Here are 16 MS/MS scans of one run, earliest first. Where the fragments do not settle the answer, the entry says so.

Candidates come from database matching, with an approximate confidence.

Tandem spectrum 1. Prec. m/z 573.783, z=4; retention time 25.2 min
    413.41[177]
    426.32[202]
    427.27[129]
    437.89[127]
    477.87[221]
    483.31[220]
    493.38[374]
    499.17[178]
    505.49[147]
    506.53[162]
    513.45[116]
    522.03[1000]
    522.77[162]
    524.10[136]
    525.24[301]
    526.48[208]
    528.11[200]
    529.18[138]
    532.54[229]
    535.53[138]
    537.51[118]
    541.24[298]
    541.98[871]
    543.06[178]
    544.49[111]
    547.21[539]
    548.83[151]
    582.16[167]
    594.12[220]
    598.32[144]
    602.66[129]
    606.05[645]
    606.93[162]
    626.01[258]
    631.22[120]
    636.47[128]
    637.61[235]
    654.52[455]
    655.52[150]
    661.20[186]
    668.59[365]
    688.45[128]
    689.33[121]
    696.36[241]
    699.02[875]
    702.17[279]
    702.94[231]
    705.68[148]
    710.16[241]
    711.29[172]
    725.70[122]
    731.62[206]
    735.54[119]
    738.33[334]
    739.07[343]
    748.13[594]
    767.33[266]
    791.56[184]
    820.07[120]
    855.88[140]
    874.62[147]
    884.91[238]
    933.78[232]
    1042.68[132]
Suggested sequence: TSTLRHEEQPAPAYEVH[Carbamidomethyl]NR
Estimated probability: 50%
Competing matches: TSTLRHEEQPAPAYE[Carbamidomethyl]VHNR 20%
Labelled peaks (top candidate):
ion	m/z
b9++	541.98
y10++	606.05
y16+++	668.59
b11++	626.01
b13++	710.16
b6	696.36
b8++	477.87
y3	483.31
b14++	791.56
b7++	413.41
b15++	855.88
y8	1042.68

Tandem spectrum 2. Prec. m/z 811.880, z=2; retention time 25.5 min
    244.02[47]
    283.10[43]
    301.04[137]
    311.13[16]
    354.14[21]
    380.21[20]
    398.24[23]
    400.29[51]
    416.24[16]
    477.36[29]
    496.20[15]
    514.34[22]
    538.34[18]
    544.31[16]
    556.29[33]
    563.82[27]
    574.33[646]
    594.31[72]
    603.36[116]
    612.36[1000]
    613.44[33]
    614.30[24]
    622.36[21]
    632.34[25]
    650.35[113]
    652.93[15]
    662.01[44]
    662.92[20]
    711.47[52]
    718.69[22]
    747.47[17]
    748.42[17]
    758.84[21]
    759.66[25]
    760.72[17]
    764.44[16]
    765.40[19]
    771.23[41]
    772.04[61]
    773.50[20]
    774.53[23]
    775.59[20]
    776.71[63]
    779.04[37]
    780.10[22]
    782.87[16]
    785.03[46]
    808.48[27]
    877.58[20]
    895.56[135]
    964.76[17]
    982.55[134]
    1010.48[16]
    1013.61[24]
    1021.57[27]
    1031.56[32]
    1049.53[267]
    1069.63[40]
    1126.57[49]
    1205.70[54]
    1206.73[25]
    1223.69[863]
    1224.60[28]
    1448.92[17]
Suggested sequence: [Formyl]-TGGGVPGSSSPHPGTGSR
Estimated probability: 90%
Monoisotopic mass: 1621.7445 Da
Matched intensity: 78%
Stretches of unproven order: T1-G3, G14-R18
Labelled peaks:
ion	m/z
y13++	612.36
y13	1223.69
y6	574.33
b12	1049.53
b4	301.04
y9	895.56
y10	982.55
y13-H2O++	603.36
y13-H2O	1205.70
y7	711.47
b5	400.29
y12	1126.57
b3	244.02
y14++	662.01
b4-H2O	283.10
y11	1069.63
y6-H2O	556.29
b12-H2O	1031.56
y5	477.36
y13 13C	1224.60
y8	808.48
a12	1021.57
y12++	563.82
y13-H2O 13C	1206.73

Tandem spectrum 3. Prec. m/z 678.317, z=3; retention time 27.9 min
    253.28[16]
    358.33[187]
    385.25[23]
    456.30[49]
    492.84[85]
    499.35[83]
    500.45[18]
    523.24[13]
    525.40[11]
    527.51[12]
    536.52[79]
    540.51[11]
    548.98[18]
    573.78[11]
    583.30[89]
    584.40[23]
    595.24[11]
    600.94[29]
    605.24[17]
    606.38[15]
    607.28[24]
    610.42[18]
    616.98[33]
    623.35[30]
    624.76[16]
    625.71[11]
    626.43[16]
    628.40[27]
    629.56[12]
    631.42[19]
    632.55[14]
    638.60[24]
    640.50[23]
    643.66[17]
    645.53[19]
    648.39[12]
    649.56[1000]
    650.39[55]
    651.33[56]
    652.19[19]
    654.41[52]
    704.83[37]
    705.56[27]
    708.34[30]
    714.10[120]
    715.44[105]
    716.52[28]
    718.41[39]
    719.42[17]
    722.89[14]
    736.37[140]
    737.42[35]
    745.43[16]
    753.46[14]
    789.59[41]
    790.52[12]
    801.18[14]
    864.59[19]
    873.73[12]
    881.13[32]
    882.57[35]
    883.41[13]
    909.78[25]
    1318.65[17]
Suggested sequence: LRDAC[Trioxidation]EPESGPDPSTVRR
Estimated probability: 90%
Monoisotopic mass: 2031.9280 Da
Matched intensity: 67%
Stretches of unproven order: L1-R2, G10-D12, P13-R18
Labelled peaks:
ion	m/z
y12++	649.56
y6++ or y10+++	358.33
b6	736.37
y13++	714.10
y6	715.44
y9++	492.84
y10++	536.52
b4	456.30
y14++	789.59
b6-H2O	718.41
y13-H2O++	704.83
y16++	882.57
b6 13C	737.42
y11++	600.94
y6 13C	716.52
b5	607.28
b3	385.25
y12-H2O++	640.50
b6-H2O 13C	719.42

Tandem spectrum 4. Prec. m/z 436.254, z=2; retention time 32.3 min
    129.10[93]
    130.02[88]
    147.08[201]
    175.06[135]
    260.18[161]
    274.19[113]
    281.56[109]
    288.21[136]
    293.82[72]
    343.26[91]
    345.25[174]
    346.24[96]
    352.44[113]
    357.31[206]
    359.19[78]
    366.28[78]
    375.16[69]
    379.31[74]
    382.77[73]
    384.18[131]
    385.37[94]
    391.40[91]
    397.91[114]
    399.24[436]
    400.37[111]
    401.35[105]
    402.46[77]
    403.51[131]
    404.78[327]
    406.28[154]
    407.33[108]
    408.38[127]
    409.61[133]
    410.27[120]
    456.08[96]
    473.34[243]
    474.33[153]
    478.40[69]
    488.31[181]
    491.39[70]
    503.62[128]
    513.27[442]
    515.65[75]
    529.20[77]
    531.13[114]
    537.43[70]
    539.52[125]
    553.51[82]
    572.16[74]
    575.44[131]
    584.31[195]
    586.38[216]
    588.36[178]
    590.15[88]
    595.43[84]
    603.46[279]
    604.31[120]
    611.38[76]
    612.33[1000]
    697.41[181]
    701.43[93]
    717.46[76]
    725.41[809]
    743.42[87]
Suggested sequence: [Formyl]-RVDNVLK
Estimated probability: 85%
Monoisotopic mass: 870.4923 Da
Matched intensity: 37%
Stretches of unproven order: R1-V2
Labelled peaks:
ion	m/z
b5	612.33
b6	725.41
b4	513.27
b3	399.24
y4	473.34
y1	147.08
y5	588.36
y2	260.18
b3 13C	400.37
y1-H2O	129.10
y3	359.19

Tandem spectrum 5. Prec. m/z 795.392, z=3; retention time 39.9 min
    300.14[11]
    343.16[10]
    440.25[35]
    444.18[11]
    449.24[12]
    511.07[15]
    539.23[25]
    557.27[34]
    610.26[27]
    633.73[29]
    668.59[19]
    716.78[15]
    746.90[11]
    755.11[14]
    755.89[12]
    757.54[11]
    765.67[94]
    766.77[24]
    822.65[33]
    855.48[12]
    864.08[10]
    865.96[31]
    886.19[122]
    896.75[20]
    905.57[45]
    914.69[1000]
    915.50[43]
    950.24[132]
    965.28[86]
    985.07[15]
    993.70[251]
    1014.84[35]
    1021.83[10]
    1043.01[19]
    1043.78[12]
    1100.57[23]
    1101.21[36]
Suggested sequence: LADVSAPSGGPPPPH[Carbamidomethyl]SPYSGPPSR
Estimated probability: 30%
Labelled peaks:
ion	m/z
y18++	914.69
y20++	993.70
y19++	950.24
y14++	765.67
b20++	965.28
y18-H2O++	905.57
b6	557.27
y16++	822.65
y17++	865.96
y19+++	633.73
y18+++	610.26
b6-H2O	539.23
y22++	1100.57

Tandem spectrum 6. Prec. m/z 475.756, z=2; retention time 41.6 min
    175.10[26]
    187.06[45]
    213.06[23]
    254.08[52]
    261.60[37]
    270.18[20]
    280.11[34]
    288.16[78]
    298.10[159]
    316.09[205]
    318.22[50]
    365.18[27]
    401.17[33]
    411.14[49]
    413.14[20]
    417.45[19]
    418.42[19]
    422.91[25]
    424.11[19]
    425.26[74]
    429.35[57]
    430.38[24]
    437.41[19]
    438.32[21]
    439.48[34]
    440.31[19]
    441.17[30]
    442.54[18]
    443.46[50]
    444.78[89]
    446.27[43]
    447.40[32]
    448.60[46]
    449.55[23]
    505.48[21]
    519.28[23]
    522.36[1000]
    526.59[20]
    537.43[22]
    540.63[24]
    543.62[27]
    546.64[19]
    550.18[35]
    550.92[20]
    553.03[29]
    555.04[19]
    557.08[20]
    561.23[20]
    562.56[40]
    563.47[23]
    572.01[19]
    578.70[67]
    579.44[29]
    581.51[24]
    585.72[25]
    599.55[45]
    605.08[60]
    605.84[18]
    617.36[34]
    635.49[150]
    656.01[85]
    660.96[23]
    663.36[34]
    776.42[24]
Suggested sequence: [Formyl]-TGELPHLR
Estimated probability: 85%
Monoisotopic mass: 949.4981 Da
Matched intensity: 51%
Stretches of unproven order: T1-G2
Labelled peaks:
ion	m/z
y4	522.36
b3	316.09
b3-H2O	298.10
y5	635.49
y3	425.26
b4	429.35
b2	187.06
b6	663.36
a4	401.17
y1	175.10
b7	776.42

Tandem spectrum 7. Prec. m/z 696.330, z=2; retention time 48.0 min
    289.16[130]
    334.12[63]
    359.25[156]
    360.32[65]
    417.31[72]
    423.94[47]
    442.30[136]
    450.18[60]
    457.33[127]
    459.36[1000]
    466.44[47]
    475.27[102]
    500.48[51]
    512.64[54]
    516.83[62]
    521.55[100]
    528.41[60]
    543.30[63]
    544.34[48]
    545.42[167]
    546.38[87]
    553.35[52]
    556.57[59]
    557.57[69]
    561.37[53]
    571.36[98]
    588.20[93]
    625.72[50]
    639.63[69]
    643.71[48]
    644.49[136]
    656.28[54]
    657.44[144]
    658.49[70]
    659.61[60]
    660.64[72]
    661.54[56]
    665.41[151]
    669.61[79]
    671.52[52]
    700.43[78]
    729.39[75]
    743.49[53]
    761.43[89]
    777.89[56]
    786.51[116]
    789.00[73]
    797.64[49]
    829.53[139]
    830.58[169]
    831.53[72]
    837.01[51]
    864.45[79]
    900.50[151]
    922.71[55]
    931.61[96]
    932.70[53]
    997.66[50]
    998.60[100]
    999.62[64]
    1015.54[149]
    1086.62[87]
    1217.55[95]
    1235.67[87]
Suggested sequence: [Formyl]-LFADAEEEQRR
Estimated probability: 85%
Monoisotopic mass: 1390.6477 Da
Matched intensity: 39%
Stretches of unproven order: L1-F2, A5-E6, E8-R10
Labelled peaks:
ion	m/z
y3 or y7++	459.36
y5++	359.25
y7-NH3	900.50
y8-NH3	1015.54
y3-NH3	442.30
b2	289.16
b4-H2O	457.33
b4	475.27
y4-NH3	571.36
b10	1217.55
y4	588.20
y5-NH3	700.43
y8++	516.83
b5-H2O	528.41

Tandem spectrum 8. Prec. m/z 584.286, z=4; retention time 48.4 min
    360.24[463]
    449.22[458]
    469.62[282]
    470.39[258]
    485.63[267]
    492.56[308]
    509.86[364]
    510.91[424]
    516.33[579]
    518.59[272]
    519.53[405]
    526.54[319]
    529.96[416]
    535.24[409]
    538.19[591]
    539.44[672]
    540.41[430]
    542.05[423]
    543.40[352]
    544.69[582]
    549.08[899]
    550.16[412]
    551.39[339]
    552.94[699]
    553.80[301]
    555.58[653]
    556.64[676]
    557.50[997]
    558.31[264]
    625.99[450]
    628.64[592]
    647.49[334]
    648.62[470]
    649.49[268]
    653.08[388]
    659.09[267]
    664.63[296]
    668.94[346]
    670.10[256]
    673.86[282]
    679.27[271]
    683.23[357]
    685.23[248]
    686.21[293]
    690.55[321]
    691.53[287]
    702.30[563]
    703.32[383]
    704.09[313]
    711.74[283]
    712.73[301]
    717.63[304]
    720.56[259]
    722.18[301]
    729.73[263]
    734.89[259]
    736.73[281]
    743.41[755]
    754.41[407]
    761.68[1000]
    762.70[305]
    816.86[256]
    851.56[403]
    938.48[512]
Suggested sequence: RLTGFHETSNINDFS[Formyl]AGVANR
Estimated probability: 85%
Monoisotopic mass: 2333.1149 Da
Matched intensity: 14%
Stretches of unproven order: R1-N12, S15-A16, A19-R21
Labelled peaks:
ion	m/z
b13++	743.41
y5	516.33
y7	702.30
b17++	938.48
y3	360.24
b12++	686.21
b18+++	659.09
b14++	816.86

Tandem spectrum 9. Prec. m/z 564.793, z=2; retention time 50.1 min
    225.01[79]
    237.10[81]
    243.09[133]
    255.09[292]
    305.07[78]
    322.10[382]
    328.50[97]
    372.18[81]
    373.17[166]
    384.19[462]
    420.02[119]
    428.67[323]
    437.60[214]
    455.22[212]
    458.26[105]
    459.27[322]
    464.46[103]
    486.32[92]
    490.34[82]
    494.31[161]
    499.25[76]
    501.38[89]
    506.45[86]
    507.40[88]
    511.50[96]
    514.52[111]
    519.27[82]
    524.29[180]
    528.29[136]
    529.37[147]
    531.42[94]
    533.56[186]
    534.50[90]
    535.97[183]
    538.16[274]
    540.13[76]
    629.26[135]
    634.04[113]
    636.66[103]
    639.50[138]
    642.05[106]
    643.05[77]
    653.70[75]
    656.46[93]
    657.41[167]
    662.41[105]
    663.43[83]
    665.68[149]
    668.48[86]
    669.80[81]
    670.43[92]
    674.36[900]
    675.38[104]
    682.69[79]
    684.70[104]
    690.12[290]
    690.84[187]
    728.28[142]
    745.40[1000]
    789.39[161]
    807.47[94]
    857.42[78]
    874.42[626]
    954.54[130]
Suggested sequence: [Formyl]-LLEAQSHFR
Estimated probability: 90%
Monoisotopic mass: 1127.5724 Da
Matched intensity: 52%
Stretches of unproven order: Q5-S6
Labelled peaks:
ion	m/z
y6	745.40
y5	674.36
y7	874.42
b3	384.19
y2	322.10
y7-H2O++	428.67
y3	459.27
b2	255.09
b4	455.22
y6++	373.17
b7-H2O	789.39
y8++	494.31
y4-H2O	528.29
b8	954.54
y5 13C	675.38
b7	807.47
b6	670.43
b2-H2O	237.10
y7-NH3	857.42
y2-NH3	305.07

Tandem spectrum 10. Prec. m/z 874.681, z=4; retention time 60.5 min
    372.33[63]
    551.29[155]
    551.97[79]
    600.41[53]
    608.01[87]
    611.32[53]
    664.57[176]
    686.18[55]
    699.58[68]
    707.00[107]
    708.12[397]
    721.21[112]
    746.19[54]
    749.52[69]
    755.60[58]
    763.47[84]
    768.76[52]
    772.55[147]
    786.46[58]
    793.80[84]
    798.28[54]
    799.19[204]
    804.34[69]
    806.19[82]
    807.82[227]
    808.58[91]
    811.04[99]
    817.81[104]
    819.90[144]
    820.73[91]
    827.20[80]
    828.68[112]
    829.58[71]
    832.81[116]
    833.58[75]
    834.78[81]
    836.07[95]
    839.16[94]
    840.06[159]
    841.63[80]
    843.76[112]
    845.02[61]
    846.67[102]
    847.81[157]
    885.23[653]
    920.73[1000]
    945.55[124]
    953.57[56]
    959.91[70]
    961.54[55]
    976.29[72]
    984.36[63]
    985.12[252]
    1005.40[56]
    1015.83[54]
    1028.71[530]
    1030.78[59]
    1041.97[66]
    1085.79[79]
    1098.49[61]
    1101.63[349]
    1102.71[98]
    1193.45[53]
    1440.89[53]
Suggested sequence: LPHN[Deamidated]ATTGYEELLSEAGPAEPTDSSGALQGGLRR
Estimated probability: 70%
Labelled peaks:
ion	m/z
y19++	920.73
y18++	885.23
y21++	1028.71
y14++	708.12
y11	1101.63
y20++	985.12
y16++	807.82
b12++	664.57
y11++	551.29
y15++	772.55
b13++	721.21
y11 13C	1102.71
b11++	608.01
b13	1440.89

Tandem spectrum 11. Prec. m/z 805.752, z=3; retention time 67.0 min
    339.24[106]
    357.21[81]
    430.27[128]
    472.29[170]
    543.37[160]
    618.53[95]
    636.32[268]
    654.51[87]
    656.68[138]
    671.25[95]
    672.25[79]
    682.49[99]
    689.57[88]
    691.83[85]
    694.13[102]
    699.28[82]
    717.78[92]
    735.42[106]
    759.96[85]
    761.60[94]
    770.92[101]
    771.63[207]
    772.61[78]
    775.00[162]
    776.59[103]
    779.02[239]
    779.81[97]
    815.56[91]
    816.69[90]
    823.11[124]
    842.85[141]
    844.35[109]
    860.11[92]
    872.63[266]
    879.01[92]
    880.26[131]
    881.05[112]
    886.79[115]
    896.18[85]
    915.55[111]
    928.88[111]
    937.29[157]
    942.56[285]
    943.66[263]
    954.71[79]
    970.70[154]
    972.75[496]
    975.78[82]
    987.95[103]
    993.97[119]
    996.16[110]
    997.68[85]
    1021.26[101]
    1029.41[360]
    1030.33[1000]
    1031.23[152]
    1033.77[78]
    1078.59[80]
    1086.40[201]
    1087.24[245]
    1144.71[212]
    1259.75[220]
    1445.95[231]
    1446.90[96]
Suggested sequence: [Formyl]-SKLDAEVAKWDDSGNDIIVLAK
Estimated probability: 65%
Competing matches: SK[Formyl]LDAEVAKWDDSGNDIIVLAK 10%; S[Formyl]KLDAEVAKWDDSGNDIIVLAK 10%
Labelled peaks (top candidate):
ion	m/z
y19++	1030.33
y18++	972.75
y10	1029.41
y9	942.56
b11++	636.32
y16++	872.63
y13	1445.95
y12	1259.75
y11	1144.71
y7	771.63
b4	472.29
b5 or y5	543.37
y17++ or b17++	937.29
b9	970.70
y6	656.68
y4	430.27
b15++ or y15++	823.11
b18++	993.97
b3-H2O	339.24
b12++	694.13
y13 13C	1446.90
b3	357.21
y7 13C	772.61

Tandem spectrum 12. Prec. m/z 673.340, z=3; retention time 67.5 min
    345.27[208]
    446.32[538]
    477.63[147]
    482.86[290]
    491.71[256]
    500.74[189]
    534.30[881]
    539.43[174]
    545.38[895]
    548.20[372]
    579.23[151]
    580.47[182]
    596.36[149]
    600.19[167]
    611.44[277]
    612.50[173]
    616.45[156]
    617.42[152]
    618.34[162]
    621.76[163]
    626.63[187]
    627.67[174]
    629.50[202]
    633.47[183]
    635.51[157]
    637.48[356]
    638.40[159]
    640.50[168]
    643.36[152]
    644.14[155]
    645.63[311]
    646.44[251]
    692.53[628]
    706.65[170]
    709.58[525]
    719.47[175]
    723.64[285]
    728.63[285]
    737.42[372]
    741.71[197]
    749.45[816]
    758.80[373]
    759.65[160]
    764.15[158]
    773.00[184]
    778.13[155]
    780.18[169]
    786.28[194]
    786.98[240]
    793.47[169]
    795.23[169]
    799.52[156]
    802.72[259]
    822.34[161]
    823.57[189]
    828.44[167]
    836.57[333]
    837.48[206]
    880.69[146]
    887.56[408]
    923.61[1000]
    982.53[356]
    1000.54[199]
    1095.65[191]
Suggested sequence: SGGPDLH[Carbamidomethyl]NFISSGFVTLGR
Estimated probability: 45%
Competing matches: [Carbamidomethyl]-SGGPDLHNFISSGFVTLGR 10%; SGGPD[Carbamidomethyl]LHNFISSGFVTLGR 5%
Labelled peaks (top candidate):
ion	m/z
y9	923.61
y5	545.38
y7	749.45
y6	692.53
y4	446.32
b14++	737.42
b10++	548.20
b9	982.53
y8	836.57
b9++	491.71
b15++	786.98
y3	345.27
b10	1095.65
b10-H2O++	539.43
b12++	635.51

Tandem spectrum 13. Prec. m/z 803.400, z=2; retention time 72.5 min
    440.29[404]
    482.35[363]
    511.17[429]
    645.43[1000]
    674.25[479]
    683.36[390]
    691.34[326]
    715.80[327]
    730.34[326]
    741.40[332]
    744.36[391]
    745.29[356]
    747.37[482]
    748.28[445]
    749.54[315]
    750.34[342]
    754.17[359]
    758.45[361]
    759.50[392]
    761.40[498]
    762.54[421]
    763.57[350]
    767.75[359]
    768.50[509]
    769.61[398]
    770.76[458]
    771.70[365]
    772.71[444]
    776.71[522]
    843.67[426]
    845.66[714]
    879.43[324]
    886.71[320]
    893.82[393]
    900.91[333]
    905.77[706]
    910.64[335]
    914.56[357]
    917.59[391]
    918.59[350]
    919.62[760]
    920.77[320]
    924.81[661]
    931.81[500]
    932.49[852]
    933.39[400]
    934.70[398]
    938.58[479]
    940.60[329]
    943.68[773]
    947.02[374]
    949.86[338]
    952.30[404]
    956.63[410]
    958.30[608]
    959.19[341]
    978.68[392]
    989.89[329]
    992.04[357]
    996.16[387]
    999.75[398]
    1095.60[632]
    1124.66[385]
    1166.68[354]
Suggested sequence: [Formyl]-ALNLAYSSIYGSYR
Estimated probability: 85%
Monoisotopic mass: 1604.7835 Da
Matched intensity: 23%
Stretches of unproven order: A1-L4, G11-R14
Labelled peaks:
ion	m/z
y5	645.43
y8	932.49
y7	845.66
y9	1095.60
b7	761.40
b6	674.25
b4	440.29
y8 13C	933.39
b10	1124.66
y4	482.35
y6	758.45
y10	1166.68

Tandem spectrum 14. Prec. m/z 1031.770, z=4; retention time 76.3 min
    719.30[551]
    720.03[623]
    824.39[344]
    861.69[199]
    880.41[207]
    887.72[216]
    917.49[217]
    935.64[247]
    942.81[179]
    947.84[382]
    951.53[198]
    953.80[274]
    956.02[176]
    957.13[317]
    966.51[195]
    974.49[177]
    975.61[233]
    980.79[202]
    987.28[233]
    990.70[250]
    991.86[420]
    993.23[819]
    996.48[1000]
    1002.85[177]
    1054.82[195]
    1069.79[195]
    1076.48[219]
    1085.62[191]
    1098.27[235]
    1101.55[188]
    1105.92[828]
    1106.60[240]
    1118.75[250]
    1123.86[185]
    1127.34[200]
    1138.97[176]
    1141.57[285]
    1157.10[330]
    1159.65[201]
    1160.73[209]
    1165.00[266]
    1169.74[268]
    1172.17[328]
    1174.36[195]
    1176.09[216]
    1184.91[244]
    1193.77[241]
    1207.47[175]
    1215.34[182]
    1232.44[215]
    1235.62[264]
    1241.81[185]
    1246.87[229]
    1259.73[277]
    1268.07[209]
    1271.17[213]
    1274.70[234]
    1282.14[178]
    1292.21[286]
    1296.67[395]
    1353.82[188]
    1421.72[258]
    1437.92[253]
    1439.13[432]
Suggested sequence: TWAVSSVDTVLSPTSPGNLPQPESFSPPSSISNIAFYNK at M+2
Estimated probability: 20%
Competing matches: TWAVSSVDTVLSPTSPGNLPQPESFSPPSSISN[Deamidated]IAFYNK at M+1 5%; TWAVSSVDTVLSPTSPGNLPQPESFSPPSSISNIAFYN[Deamidated]K at M+1 5%
Labelled peaks (top candidate):
ion	m/z
b20-H2O++	996.48
y20++	1105.92
y18++	993.23
y13++	719.30
y27++	1439.13
b19++	957.13
b11-H2O	1141.57
y13	1437.92
b11	1159.65
b21++ or y9	1069.79

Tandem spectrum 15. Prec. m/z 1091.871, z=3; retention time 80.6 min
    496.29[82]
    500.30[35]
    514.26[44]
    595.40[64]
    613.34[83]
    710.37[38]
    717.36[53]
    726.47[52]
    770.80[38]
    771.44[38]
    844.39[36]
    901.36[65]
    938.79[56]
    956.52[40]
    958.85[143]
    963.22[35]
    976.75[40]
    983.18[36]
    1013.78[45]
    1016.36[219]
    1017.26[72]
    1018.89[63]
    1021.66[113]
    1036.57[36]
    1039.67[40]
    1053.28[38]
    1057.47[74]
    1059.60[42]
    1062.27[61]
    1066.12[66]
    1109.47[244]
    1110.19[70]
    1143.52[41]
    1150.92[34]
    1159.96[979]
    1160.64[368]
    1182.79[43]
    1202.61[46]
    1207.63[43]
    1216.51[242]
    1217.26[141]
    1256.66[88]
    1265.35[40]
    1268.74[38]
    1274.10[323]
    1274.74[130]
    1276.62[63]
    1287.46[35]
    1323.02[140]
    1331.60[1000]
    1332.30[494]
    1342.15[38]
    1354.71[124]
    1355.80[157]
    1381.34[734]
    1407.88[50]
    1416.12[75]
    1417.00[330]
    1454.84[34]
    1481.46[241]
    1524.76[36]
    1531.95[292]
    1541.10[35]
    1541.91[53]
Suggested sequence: VLTEAVDDITSVDDFLSVSENH[Carbamidomethyl]ILEDVNK
Estimated probability: 20%
Competing matches: VLTEAVDDITSVDDFLSVSE[Carbamidomethyl]NHILEDVNK 10%
Labelled peaks (top candidate):
ion	m/z
y23++	1331.60
y20++	1159.96
y22++	1274.10
y19++	1109.47
y21++	1216.51
y17++	1016.36
y16++	958.85
y11	1354.71
b6	613.34
b5-H2O	496.29
y25++	1416.12
b10	1057.47
y6	717.36
b5	514.26
b9	956.52
b7-H2O	710.37

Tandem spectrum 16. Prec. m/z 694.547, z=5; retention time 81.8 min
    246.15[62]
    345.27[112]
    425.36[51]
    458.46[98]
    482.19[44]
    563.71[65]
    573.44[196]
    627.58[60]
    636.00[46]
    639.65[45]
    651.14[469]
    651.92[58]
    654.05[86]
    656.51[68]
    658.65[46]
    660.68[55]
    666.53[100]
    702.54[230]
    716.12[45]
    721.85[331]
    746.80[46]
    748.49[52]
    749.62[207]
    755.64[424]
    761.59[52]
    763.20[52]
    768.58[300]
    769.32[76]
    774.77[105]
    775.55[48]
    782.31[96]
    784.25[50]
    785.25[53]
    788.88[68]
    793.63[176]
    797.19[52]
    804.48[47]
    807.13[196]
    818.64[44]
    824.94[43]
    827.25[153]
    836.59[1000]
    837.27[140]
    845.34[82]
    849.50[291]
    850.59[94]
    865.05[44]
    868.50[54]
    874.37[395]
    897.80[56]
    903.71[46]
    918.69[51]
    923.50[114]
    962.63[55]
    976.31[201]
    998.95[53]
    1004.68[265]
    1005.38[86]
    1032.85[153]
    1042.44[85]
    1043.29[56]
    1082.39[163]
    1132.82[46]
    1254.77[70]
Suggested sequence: no reliable match

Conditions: Species in the dataset: Mus musculus and Rattus norvegicus. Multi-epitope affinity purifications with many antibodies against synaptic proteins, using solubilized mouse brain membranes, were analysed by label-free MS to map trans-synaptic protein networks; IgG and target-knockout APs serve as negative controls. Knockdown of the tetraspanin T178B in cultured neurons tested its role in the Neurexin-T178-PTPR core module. Digestion enzyme: trypsin. Fragment masses are of low resolution, good to about 0.5 m/z.